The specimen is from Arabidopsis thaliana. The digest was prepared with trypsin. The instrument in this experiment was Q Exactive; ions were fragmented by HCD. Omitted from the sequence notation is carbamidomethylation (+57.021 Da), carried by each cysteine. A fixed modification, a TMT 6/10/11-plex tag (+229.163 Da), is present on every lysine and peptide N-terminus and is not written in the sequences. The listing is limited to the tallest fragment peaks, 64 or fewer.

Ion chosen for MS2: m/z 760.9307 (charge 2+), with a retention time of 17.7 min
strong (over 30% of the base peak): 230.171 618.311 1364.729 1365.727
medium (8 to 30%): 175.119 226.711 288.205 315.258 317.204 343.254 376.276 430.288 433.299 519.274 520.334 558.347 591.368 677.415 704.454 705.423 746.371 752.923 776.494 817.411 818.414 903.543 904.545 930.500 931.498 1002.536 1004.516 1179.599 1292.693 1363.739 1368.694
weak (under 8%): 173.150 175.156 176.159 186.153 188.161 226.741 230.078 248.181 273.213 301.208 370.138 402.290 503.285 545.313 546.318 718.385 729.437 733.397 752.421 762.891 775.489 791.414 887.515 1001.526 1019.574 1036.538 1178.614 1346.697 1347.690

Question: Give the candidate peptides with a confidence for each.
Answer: LCDQALASGK
Probability: 0.90

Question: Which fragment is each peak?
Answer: y1 +K at 376.276 | y2 +G at 433.299 | y3 +S at 520.334 | y4 +A at 591.368 | y5 +L at 704.454 | y6 +A at 775.489 | y7 +Q at 903.543 | y9 +CD at 1178.614 | b1 +L at 343.254 | b2 +C at 503.285 | b3 +D at 618.311 | b4 +Q at 746.371 | b5 +A at 817.411 | b6 +L at 930.500 | b7 +A at 1001.526 | a1 at 315.258 | a4 at 718.385 | prec-17^2 at 752.421 | tag ion at 230.171 | prec-17^2 isotope at 752.923

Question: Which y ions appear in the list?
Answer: y1, y2, y3, y4, y5, y6, y7 and y9.

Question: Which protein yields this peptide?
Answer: 2,3-bisphosphoglycerate-independent phosphoglycerate mutase 1 (PGM1, O04499), residues 99 to 108.

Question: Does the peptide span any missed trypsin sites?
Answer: No missed sites.

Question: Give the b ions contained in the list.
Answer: b1, b2, b3, b4, b5, b6 and b7.